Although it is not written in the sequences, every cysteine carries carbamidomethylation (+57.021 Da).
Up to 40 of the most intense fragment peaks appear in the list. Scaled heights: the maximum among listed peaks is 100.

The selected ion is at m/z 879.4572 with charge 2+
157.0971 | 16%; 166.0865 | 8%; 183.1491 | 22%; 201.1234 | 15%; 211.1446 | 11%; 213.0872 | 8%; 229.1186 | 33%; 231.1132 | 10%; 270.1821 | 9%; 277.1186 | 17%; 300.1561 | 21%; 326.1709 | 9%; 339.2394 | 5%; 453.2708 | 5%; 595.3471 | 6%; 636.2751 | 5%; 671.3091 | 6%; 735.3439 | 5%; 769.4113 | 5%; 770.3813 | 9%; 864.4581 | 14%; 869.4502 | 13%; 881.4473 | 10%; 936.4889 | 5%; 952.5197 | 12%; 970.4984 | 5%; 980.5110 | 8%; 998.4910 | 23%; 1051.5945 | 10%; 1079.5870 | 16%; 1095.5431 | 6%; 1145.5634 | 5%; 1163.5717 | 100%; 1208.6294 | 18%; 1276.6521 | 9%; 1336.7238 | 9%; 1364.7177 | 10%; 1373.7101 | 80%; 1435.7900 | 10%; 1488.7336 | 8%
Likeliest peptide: GVIDPLPSDRNTVVEF, probability 99%
Modified residues: none; Molecular formula: C78H124N20O26; Theoretical neutral mass: 1756.8996 Da; Error: +0.2 ppm; Bond coverage: 8 of 15; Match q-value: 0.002; Source protein: Elongation factor G, mitochondrial (gfm-1, Q9XV52); Organism: Caenorhabditis elegans; Termini: one end was not made by the enzyme; Order taken from the database: G1-V2, P7-D9, R10-V13, V14-E15
Peak identities:
y10: 1163.5717
y12: 1373.7101
int ID: 229.1186
int PL-CO: 183.1491
y2-H2O: 277.1186
b2: 157.0971
int TV: 201.1234
y7: 864.4581
int PL: 211.1446
b13: 1364.7177
int IDP: 326.1709
y11: 1276.6521
a13: 1336.7238
b3: 270.1821
y1: 166.0865
y13: 1488.7336
int DP: 213.0872
b6: 595.3471
int PSDRNT: 671.3091
y10-H2O: 1145.5634

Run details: Organism of origin: Caenorhabditis elegans. Recorded for this sample: strain: syp-4::ha(ie29); gfp::cosa-1(meIs8); genotype: HA-tagged SYP-4, GFP-tagged COSA-1; material: meiotic nuclei from germline; time: young adult (48 hours after L1); medium: peptone-enriched nematode growth medium with E. coli OP50; treatment: bait: anti-HA antibody (SYP-4::HA); extract: anti-HA immunoprecipitation, in-gel digestion. Proteolysis was carried out with chymotrypsin.